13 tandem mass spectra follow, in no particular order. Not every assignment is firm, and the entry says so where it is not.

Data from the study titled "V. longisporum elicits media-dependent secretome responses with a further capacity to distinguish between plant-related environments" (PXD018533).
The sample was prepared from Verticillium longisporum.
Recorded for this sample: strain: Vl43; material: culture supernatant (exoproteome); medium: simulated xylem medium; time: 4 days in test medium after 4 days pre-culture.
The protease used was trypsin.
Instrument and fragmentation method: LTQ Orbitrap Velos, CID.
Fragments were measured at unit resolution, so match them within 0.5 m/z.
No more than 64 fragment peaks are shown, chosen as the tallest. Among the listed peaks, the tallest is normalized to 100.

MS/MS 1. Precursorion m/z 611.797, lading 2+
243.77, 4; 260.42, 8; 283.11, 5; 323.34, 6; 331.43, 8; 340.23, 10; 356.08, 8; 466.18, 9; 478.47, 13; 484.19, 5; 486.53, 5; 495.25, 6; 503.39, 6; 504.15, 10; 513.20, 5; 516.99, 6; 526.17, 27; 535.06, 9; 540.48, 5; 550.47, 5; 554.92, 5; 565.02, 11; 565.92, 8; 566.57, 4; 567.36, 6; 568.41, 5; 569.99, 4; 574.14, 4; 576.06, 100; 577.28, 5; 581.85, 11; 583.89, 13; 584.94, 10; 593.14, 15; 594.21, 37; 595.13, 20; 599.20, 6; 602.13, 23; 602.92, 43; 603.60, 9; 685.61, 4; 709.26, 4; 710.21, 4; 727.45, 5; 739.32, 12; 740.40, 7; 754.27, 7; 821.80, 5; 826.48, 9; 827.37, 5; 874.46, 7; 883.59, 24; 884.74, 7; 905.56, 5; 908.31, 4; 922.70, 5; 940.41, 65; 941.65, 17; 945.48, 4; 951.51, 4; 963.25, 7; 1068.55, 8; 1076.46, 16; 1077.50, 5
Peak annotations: [(260.42, "y(2)+ +LK"), (331.43, "y(3)+ +A"), (478.47, "y(4)+ +F"), (739.32, "y(6)+ +C[Propionamide]S"), (826.48, "y(7)+ +S"), (883.59, "y(8)+ +G"), (940.41, "y(9)+ +G"), (1068.55, "y(10)+ +Q"), (535.06, "y(10)++"), (283.11, "b(3)+ +GPQ"), (340.23, "b(4)+ +G"), (484.19, "b(6)+ +GS"), (1076.46, "b(11)+"), (323.34, "b(4)-NH3+"), (466.18, "b(6)-H2O+"), (727.45, "b(8)-H2O+"), (874.46, "b(9)-H2O+"), (945.48, "b(10)-H2O+"), (602.92, "precursor-H2O++"), (740.40, "y(6)+ isotope"), (827.37, "y(7)+ isotope"), (884.74, "y(8)+ isotope"), (1077.50, "b(11)+ isotope")]
Candidates:
* GPQGGSC[Propionamide]SFALK: 0.90

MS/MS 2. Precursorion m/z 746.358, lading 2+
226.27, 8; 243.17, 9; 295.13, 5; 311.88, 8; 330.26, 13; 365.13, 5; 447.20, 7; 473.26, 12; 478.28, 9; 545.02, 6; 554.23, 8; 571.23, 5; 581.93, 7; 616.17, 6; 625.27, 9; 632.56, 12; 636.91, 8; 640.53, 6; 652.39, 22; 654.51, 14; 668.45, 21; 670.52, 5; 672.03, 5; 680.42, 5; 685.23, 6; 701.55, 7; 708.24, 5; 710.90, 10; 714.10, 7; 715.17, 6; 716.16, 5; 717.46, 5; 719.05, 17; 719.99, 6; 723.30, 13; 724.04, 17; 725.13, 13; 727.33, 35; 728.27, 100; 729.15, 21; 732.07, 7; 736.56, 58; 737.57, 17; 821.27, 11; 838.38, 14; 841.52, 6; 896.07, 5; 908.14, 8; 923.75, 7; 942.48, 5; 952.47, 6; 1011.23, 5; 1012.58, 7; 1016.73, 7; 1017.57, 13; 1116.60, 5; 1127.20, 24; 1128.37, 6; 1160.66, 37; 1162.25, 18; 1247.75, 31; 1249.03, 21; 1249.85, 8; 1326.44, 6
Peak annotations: [(365.13, "y(2)+ +W[Dioxidation]K"), (952.47, "y(8)+"), (581.93, "y(10)++ +PI"), (625.27, "y(11)++ +S"), (243.17, "b(2)+ +NQ"), (330.26, "b(3)+ +S"), (1012.58, "b(10)+"), (708.24, "y(6)-NH3+"), (654.51, "b(6)+ or y(5)+"), (821.27, "y(7)-NH3+ or b(8)-NH3+"), (838.38, "y(7)+ or b(8)+")]
Candidates:
* NQSPINLASSDW[Dioxidation]K: 0.90

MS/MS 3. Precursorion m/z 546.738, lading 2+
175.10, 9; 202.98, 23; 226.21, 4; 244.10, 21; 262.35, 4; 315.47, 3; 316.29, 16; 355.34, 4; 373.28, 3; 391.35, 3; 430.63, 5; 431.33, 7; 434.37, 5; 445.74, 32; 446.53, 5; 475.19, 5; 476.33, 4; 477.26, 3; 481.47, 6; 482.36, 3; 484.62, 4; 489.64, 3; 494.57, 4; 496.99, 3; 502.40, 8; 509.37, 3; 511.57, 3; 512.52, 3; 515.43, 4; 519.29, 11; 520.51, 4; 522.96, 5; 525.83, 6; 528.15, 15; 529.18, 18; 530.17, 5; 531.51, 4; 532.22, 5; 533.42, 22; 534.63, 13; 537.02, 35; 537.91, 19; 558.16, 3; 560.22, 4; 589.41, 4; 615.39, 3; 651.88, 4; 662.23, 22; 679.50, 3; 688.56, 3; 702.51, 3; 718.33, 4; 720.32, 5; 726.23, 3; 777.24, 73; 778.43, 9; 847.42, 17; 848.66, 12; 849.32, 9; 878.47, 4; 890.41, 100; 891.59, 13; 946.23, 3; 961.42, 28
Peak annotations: [(244.10, "y(2)+ +PK"), (373.28, "y(3)+ +E"), (533.42, "y(4)+ +C[Carbamidomethyl]"), (662.23, "y(5)+ +Q[Deamidated]"), (777.24, "y(6)+ +D"), (890.41, "y(7)+ +L"), (445.74, "y(7)++"), (961.42, "y(8)+ +A"), (202.98, "b(2)+ +MA"), (316.29, "b(3)+ +L"), (431.33, "b(4)+ +D"), (560.22, "b(5)+ +Q[Deamidated]"), (720.32, "b(6)+ +C[Carbamidomethyl]"), (849.32, "b(7)+ +E"), (946.23, "b(8)+ +P"), (226.21, "y(2)-H2O+"), (175.10, "a(2)+"), (778.43, "y(6)+ isotope"), (891.59, "y(7)+ isotope")]
Candidates:
* MALDQ[Deamidated]C[Carbamidomethyl]EPK: 0.99

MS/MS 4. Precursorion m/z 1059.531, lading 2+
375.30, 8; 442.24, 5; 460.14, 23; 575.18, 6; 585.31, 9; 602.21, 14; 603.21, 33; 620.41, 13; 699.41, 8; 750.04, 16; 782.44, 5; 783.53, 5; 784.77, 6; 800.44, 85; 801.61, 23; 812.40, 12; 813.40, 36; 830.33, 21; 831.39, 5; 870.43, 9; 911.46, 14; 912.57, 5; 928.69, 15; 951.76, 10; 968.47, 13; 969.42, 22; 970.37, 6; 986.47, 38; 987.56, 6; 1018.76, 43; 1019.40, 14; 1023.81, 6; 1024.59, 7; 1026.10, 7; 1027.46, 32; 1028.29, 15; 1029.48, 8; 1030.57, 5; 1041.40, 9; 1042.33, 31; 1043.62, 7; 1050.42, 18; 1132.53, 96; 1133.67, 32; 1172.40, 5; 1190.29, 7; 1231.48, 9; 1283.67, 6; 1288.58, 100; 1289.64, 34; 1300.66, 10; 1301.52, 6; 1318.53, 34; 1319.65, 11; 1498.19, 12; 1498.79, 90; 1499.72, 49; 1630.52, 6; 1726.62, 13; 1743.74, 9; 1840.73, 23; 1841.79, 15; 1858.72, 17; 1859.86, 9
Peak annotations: [(375.30, "y(3)+ +DIK"), (800.44, "y(7)+"), (1132.53, "y(10)+ +GFQ"), (1231.48, "y(11)+ +V"), (1288.58, "y(12)+ +G"), (1498.79, "y(14)+ +PI"), (750.04, "y(14)++"), (830.33, "b(8)+"), (986.47, "b(10)+ +GV"), (1043.62, "b(11)+ +G"), (1318.53, "b(13)+ +FQ"), (1743.74, "b(17)+"), (1858.72, "b(18)+ +D"), (585.31, "y(5)-NH3+"), (782.44, "y(7)-H2O+"), (911.46, "y(8)-NH3+"), (460.14, "b(5)-NH3+"), (602.21, "b(6)-H2O+"), (603.21, "b(6)-NH3+"), (813.40, "b(8)-NH3+"), (870.43, "b(9)-NH3+"), (968.47, "b(10)-H2O+"), (969.42, "b(10)-NH3+"), (1172.40, "b(12)-H2O+"), (1300.66, "b(13)-H2O+"), (1840.73, "b(18)-H2O+"), (812.40, "b(8)-H2O+ or y(15)-H2O++"), (1050.42, "precursor-H2O++"), (801.61, "y(7)+ isotope"), (831.39, "b(8)+ isotope"), (912.57, "y(8)-NH3+ isotope"), (970.37, "b(10)-NH3+ isotope"), (987.56, "b(10)+ isotope"), (1133.67, "y(10)+ isotope"), (1289.64, "y(12)+ isotope"), (1319.65, "b(13)+ isotope"), (1499.72, "y(14)+ isotope"), (1859.86, "b(18)+ isotope")]
Candidates:
* QSM[Oxidation]GGE[Methyl]PIGVGFQPTNIDIK: 0.90

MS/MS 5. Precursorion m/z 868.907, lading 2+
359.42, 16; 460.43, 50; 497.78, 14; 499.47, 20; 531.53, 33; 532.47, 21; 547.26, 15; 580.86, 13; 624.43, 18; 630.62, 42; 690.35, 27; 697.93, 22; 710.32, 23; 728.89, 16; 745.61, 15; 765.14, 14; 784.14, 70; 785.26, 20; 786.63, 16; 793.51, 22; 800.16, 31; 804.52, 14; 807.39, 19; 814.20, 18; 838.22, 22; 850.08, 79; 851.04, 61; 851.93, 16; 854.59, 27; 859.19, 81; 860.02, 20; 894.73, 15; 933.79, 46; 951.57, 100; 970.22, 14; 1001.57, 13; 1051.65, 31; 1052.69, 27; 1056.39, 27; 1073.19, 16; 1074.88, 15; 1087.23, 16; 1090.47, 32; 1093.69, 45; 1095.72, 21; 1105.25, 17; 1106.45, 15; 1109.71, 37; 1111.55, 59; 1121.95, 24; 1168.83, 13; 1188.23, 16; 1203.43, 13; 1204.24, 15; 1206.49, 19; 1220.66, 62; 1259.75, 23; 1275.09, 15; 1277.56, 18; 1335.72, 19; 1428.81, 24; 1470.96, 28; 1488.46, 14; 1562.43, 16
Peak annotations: [(359.42, "y(3)+ +IAR"), (460.43, "y(4)+ +T"), (531.53, "y(5)+ +A"), (630.62, "y(6)+ +V"), (793.51, "y(7)+ +Y"), (894.73, "y(8)+ +T"), (951.57, "y(9)+ +G"), (1111.55, "y(10)+ +C[Carbamidomethyl]"), (786.63, "b(7)+"), (1206.49, "b(11)+"), (1277.56, "b(12)+ +A"), (1090.47, "b(10)-NH3+"), (1259.75, "b(12)-H2O+")]
Candidates:
* LN[Ammonia-loss]GGDWC[Carbamidomethyl]GTYVATIAR: 0.70

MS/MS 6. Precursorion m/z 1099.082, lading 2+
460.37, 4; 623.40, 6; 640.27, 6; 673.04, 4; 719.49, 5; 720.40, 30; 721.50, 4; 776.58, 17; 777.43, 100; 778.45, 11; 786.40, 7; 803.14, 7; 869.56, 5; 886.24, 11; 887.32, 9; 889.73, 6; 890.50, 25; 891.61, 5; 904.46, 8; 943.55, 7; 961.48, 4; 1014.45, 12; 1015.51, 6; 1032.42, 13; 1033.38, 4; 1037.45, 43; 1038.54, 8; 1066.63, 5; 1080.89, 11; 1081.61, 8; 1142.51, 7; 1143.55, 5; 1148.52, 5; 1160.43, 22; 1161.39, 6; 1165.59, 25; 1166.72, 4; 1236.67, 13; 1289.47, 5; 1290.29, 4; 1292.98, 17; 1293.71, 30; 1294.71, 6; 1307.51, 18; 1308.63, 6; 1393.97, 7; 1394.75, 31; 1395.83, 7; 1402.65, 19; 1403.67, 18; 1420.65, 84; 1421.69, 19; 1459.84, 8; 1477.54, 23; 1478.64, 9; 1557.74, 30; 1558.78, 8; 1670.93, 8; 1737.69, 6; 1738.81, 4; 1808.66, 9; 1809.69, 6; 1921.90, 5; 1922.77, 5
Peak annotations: [(460.37, "y(4)+"), (720.40, "y(6)+ +PY"), (777.43, "y(7)+ +G"), (890.50, "y(8)+ +L"), (1037.45, "y(9)+ +F"), (1165.59, "y(10)+ +Q"), (1236.67, "y(11)+ +A"), (1293.71, "y(12)+ +G"), (1394.75, "y(13)+ +T"), (1557.74, "y(14)+ +Y"), (1670.93, "y(15)+ +L"), (640.27, "b(6)+"), (904.46, "b(8)+ +YT"), (961.48, "b(9)+ +G"), (1032.42, "b(10)+ +A"), (1160.43, "b(11)+ +Q"), (1307.51, "b(12)+ +F"), (1420.65, "b(13)+ +L"), (1477.54, "b(14)+ +G"), (1737.69, "b(16)+ +PY"), (1808.66, "b(17)+ +A"), (1921.90, "b(18)+ +L"), (1148.52, "y(10)-NH3+"), (786.40, "b(7)-NH3+"), (886.24, "b(8)-H2O+"), (943.55, "b(9)-H2O+"), (1014.45, "b(10)-H2O+"), (1142.51, "b(11)-H2O+"), (1289.47, "b(12)-H2O+"), (1402.65, "b(13)-H2O+"), (1459.84, "b(14)-H2O+"), (721.50, "y(6)+ isotope"), (778.45, "y(7)+ isotope"), (891.61, "y(8)+ isotope"), (1033.38, "b(10)+ isotope"), (1038.54, "y(9)+ isotope"), (1161.39, "b(11)+ isotope"), (1166.72, "y(10)+ isotope"), (1290.29, "b(12)-H2O+ isotope"), (1294.71, "y(12)+ isotope"), (1308.63, "b(12)+ isotope"), (1395.83, "y(13)+ isotope"), (1421.69, "b(13)+ isotope"), (1478.64, "b(14)+ isotope"), (1558.78, "y(14)+ isotope"), (1738.81, "b(16)+ isotope"), (1809.69, "b(17)+ isotope"), (1922.77, "b(18)+ isotope")]
Candidates:
* LANDLLYTGAQFLGPYALQ[Deamidated]K: 0.95

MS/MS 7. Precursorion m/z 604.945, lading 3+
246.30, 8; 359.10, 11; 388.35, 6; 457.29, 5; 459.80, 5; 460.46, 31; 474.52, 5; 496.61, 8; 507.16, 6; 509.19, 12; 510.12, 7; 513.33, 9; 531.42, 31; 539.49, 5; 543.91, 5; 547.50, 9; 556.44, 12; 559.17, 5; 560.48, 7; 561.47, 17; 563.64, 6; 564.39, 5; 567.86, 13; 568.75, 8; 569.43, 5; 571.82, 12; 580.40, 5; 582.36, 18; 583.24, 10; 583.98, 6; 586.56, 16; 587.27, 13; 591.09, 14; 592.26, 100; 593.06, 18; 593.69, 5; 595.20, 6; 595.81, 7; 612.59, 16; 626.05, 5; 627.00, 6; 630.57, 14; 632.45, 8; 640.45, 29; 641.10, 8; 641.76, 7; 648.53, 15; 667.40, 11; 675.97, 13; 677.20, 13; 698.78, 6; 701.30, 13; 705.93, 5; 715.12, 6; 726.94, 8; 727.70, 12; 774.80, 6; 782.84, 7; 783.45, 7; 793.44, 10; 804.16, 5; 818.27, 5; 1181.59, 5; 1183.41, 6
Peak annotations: [(246.30, "y(2)+ +AR"), (359.10, "y(3)+ +I"), (531.42, "y(5)+ +AT"), (630.57, "y(6)+ +V"), (793.44, "y(7)+ +Y"), (556.44, "y(10)++ +C[Carbamidomethyl]GT"), (1183.41, "b(10)+"), (592.26, "b(10)++"), (727.70, "b(13)++ +VAT"), (513.33, "y(5)-H2O+"), (612.59, "y(6)-H2O+"), (547.50, "y(10)-H2O++"), (640.45, "y(11)-H2O++"), (460.46, "y(4)+ or b(8)++")]
Candidates:
* LN[Deamidated]GN[Deamidated]DWC[Carbamidomethyl]GTYVATIAR: 0.55

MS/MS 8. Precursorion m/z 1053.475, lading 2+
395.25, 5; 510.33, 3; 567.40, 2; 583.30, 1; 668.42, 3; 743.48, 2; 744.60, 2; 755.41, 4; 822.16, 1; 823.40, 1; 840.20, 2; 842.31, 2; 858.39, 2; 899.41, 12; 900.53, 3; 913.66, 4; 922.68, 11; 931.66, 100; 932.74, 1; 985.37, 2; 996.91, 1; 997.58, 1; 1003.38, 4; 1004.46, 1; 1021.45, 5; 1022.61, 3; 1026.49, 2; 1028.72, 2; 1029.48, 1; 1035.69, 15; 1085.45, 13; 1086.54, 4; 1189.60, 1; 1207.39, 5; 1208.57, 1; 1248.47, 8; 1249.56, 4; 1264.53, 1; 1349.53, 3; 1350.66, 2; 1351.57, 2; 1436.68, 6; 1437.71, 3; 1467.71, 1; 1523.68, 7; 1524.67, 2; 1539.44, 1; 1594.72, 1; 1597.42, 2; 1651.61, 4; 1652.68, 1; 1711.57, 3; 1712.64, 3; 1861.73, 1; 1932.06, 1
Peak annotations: [(395.25, "y(3)+ +GYR"), (510.33, "y(4)+ +N[Deamidated]"), (567.40, "y(5)+ +G"), (668.42, "y(6)+ +T"), (755.41, "y(7)+ +S"), (842.31, "y(8)+ +S"), (899.41, "y(9)+ +G"), (1085.45, "y(11)+ +GE"), (1248.47, "y(12)+ +Y"), (1349.53, "y(13)+ +T"), (1436.68, "y(14)+ +S"), (1523.68, "y(15)+ +S"), (1651.61, "y(17)+ +GA"), (931.66, "y(19)++ +PL"), (858.39, "b(9)+"), (1021.45, "b(10)+ +Y"), (1207.39, "b(12)+ +GE"), (1711.57, "b(18)+"), (922.68, "y(19)-H2O++"), (1003.38, "b(10)-H2O+"), (1189.60, "b(12)-H2O+"), (900.53, "y(9)+ isotope"), (1004.46, "b(10)-H2O+ isotope"), (1022.61, "b(10)+ isotope"), (1086.54, "y(11)+ isotope"), (1208.57, "b(12)+ isotope"), (1249.56, "y(12)+ isotope"), (1350.66, "y(13)+ isotope"), (1437.71, "y(14)+ isotope"), (1524.67, "y(15)+ isotope"), (1652.68, "y(17)+ isotope"), (1712.64, "b(18)+ isotope")]
Candidates:
* IMPLGASSTYGEGSSTGN[Deamidated]GYR: 0.98

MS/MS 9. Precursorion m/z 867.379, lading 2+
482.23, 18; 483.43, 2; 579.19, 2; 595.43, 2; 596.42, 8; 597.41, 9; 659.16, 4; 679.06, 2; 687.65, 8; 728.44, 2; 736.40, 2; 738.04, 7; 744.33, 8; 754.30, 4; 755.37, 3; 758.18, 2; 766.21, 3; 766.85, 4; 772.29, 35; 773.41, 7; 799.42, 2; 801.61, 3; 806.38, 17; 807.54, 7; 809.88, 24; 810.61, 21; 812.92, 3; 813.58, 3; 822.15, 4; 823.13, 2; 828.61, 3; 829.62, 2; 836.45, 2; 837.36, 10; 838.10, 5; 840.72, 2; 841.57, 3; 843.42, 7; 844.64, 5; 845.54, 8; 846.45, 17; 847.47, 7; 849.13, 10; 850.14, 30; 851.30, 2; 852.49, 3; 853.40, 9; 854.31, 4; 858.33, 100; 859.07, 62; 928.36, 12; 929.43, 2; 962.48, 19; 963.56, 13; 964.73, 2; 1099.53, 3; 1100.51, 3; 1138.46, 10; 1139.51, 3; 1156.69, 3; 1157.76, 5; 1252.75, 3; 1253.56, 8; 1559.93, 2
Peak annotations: [(482.23, "y(3)+ +C[Carbamidomethyl]FR"), (596.42, "y(4)+ +N"), (806.38, "y(6)+ +PI"), (962.48, "y(8)+ +VG"), (1099.53, "y(9)+ +H"), (1156.69, "y(10)+ +G"), (738.04, "y(13)++ +TGC[Carbamidomethyl]"), (809.88, "y(15)++ +SG"), (772.29, "b(8)+"), (928.36, "b(10)+ +VG"), (1138.46, "b(12)+ +PI"), (579.19, "y(4)-NH3+"), (846.45, "y(7)-NH3+"), (754.30, "b(8)-H2O+"), (853.40, "b(9)-H2O+"), (744.33, "a(8)+"), (843.42, "a(9)+"), (858.33, "precursor-H2O++"), (773.41, "b(8)+ isotope"), (807.54, "y(6)+ isotope"), (847.47, "y(7)-NH3+ isotope"), (929.43, "b(10)+ isotope"), (963.56, "y(8)+ isotope")]
Candidates:
* N[Deamidated]SGTGC[Carbamidomethyl]GHVGPINC[Carbamidomethyl]FR: 0.90

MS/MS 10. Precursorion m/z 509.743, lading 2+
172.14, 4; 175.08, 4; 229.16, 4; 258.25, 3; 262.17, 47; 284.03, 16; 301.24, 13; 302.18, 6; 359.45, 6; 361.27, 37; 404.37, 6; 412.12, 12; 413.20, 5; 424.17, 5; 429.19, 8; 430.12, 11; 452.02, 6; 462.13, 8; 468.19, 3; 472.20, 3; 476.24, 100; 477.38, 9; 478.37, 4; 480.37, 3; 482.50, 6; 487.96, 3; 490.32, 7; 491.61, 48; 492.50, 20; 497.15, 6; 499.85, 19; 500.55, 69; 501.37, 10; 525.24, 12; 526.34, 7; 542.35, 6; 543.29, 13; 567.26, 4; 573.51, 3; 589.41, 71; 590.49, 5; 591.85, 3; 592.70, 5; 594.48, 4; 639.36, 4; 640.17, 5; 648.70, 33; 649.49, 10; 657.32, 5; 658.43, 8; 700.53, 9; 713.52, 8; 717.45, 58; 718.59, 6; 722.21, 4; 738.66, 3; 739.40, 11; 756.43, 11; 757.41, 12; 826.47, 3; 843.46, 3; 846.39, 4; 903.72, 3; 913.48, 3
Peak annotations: [(175.08, "y(1)+ +R"), (262.17, "y(2)+ +S"), (361.27, "y(3)+ +V"), (476.24, "y(4)+ +D"), (589.41, "y(5)+ +L"), (717.45, "y(6)+ +Q"), (846.39, "y(7)+ +E"), (302.18, "b(3)+ +N[Deamidated]GE"), (430.12, "b(4)+ +Q"), (543.29, "b(5)+ +L"), (658.43, "b(6)+ +D"), (757.41, "b(7)+ +V"), (284.03, "b(3)-H2O+"), (412.12, "b(4)-H2O+"), (525.24, "b(5)-H2O+"), (739.40, "b(7)-H2O+"), (826.47, "b(8)-H2O+"), (500.55, "precursor-H2O++"), (477.38, "y(4)+ isotope"), (590.49, "y(5)+ isotope"), (718.59, "y(6)+ isotope")]
Candidates:
* N[Deamidated]GEQLDVSR: 0.98

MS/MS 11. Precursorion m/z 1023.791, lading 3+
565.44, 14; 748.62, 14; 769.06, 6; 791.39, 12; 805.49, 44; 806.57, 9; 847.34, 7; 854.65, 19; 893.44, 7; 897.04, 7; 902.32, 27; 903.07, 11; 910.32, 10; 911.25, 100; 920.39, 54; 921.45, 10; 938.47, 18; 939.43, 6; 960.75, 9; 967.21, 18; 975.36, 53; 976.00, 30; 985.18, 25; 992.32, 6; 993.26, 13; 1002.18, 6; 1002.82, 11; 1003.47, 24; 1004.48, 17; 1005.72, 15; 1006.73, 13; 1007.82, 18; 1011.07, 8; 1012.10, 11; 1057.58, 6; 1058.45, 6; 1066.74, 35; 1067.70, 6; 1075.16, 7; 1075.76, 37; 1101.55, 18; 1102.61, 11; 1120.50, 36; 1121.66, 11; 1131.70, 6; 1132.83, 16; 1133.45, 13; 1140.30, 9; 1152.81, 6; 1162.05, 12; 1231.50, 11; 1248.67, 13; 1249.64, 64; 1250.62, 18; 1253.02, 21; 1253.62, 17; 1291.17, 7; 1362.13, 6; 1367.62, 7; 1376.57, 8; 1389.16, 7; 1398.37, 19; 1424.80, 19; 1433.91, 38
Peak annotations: [(805.49, "y(9)+"), (920.39, "y(10)+ +N[Deamidated]"), (1120.50, "y(12)+ +VT"), (1249.64, "y(13)+ +E"), (847.34, "y(17)++"), (985.18, "y(19)++ +M[Oxidation]Q"), (1066.74, "y(20)++ +Y"), (1140.30, "y(21)++ +F"), (1253.02, "y(23)++ +PE"), (565.44, "b(5)+"), (791.39, "b(7)+ +PE"), (938.47, "b(8)+ +F"), (1101.55, "b(9)+ +Y"), (1248.67, "b(10)+ +M[Oxidation]"), (1376.57, "b(11)+ +Q"), (769.06, "b(12)++ +C[Carbamidomethyl]"), (854.65, "b(14)++ +GN"), (975.36, "b(16)++ +IE"), (1075.76, "b(18)++ +VT"), (1133.45, "b(19)++ +N[Deamidated]"), (1291.17, "b(23)++"), (1398.37, "b(25)++ +TL"), (1433.91, "b(26)++ +A"), (1003.47, "y(11)-H2O+"), (1057.58, "y(20)-H2O++"), (1231.50, "b(10)-NH3+"), (1389.16, "b(25)-H2O++"), (1424.80, "b(26)-H2O++"), (911.25, "b(15)++ or y(18)++"), (806.57, "y(9)+ isotope"), (939.43, "b(8)+ isotope"), (1121.66, "y(12)+ isotope"), (1250.62, "y(13)+ isotope")]
Candidates:
* AHLNEPEFYM[Oxidation]QC[Carbamidomethyl]GNIEVTN[Deamidated]GGSDTLAGK: 0.98

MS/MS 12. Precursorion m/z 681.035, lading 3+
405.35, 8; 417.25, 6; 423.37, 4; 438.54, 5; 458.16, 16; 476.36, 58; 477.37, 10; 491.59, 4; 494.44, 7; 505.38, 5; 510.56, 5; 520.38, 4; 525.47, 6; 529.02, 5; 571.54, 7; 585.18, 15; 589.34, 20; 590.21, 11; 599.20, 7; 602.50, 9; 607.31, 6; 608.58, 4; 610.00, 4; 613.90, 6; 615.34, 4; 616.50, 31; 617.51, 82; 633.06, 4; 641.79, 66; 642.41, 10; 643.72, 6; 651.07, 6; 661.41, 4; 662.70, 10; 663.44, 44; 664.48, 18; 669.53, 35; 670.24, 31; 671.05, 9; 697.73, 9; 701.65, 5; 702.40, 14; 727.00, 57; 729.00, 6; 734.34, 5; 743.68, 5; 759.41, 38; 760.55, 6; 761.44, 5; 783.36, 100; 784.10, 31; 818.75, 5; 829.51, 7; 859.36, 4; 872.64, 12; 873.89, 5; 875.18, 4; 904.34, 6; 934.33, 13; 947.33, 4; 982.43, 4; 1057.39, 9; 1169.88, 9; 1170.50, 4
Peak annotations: [(476.36, "y(4)+"), (589.34, "y(5)+ +L"), (702.40, "y(6)+ +L"), (759.41, "y(7)+ +G"), (872.64, "y(8)+ +I"), (829.51, "b(10)+"), (529.02, "b(13)++ +VAG"), (1169.88, "b(14)+ +I"), (585.18, "b(14)++"), (641.79, "b(15)++ +I"), (670.24, "b(16)++ +G"), (727.00, "b(17)++ +L"), (783.36, "b(18)++ +L"), (934.33, "b(21)++ +N[Deamidated]DA"), (458.16, "y(4)-H2O+"), (615.34, "b(8)-H2O+"), (477.37, "y(4)+ isotope"), (760.55, "y(7)+ isotope")]
Candidates:
* TGGTSSAAPVVAGIIGLLN[Deamidated]DAR: 0.85

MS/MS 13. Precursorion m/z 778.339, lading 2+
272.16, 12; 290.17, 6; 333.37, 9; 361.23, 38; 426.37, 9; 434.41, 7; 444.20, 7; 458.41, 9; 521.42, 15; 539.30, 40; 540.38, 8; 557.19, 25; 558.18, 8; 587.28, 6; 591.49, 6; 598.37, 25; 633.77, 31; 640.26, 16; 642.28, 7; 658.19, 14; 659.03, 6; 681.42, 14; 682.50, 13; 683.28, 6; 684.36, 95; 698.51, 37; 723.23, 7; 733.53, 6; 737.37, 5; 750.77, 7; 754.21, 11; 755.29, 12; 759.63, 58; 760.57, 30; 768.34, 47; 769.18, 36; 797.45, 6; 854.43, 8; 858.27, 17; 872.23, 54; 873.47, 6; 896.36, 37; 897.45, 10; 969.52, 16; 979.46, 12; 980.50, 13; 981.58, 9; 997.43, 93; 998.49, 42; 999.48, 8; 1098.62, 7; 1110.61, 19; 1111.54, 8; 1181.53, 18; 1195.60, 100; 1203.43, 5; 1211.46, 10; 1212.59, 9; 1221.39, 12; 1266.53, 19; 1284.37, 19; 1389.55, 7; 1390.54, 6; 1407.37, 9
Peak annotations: [(797.45, "y(7)+"), (969.52, "y(9)+ +GD"), (1195.60, "y(11)+ +PE"), (598.37, "y(11)++"), (633.77, "y(12)++ +A"), (290.17, "b(2)+ +C[Carbamidomethyl]E"), (361.23, "b(3)+ +A"), (587.28, "b(5)+ +PE"), (858.27, "b(8)+ +GDV"), (1284.37, "b(12)+"), (681.42, "y(6)-NH3+"), (333.37, "a(3)+"), (272.16, "y(2)+ or b(2)-H2O+"), (458.41, "y(4)+ or b(4)+"), (698.51, "y(6)+ or y(13)++"), (1266.53, "y(12)+ or b(12)-H2O+")]
Candidates:
* C[Carbamidomethyl]EAPEGDVPE[Methyl]GEPR: 0.40
* C[Carbamidomethyl]EAPE[Methyl]GDVPEGEPR: 0.25
* C[Carbamidomethyl]EAPEGDVPEGE[Methyl]PR: 0.10
Localization is not certain.